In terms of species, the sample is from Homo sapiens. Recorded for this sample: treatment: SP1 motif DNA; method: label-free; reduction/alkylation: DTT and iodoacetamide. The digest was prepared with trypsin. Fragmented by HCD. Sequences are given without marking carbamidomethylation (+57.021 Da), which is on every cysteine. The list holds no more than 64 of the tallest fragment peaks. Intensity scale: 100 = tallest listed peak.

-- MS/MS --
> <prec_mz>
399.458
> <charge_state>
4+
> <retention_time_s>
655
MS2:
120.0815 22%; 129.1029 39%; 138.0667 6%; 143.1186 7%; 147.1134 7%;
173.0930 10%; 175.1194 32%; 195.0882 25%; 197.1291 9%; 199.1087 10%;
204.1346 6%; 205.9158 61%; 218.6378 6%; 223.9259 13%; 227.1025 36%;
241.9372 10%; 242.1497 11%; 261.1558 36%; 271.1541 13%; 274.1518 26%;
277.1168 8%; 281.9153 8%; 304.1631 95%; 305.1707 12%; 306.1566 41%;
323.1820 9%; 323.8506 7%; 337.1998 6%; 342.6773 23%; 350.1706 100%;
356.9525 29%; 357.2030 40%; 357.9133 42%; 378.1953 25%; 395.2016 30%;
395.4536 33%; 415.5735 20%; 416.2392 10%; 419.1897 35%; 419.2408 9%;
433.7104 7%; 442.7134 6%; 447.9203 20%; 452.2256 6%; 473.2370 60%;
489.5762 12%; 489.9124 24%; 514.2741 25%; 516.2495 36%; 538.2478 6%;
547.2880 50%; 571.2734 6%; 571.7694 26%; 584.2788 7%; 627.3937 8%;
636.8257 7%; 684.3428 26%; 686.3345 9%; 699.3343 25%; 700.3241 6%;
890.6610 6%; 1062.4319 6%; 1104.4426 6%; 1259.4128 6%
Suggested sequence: KGHIQFEAHKDER
Probability correct: 99%
Molecular formula: C69H107N23O21 | Calculated monoisotopic mass: 1593.8012 Da | Matched intensity: 43% | Source protein: Histone-lysine N-methyltransferase, H3 lysine-36 specific (NSD1, Q96L73) | Residues: 513-525 | Protein's organism: Homo sapiens | Observed mass: 1593.803 Da | Residues the ladder does not order: G2-H3
Labelled peaks: 120.08 imm F; 175.12 y1; 218.64 b4(2+); 274.15 b5-NH3(2+); 304.16 y2; 305.17 b3-H2O; 306.16 b3-NH3; 323.18 b3; 337.20 int AHK; 342.68 y5(2+); 378.20 y6(2+); 395.20 prec-NH3(4+); 395.45 prec-NH3(4+) M+1; 419.19 y3; 419.24 b4-NH3; 433.71 y7-H2O(2+); 442.71 y7(2+); 452.23 int AHKD; 489.58 y12(3+); 516.25 y8(2+); 547.29 y4; 571.27 y9-H2O(2+); 571.77 y9-NH3(2+); 636.83 y10(2+); 684.34 y5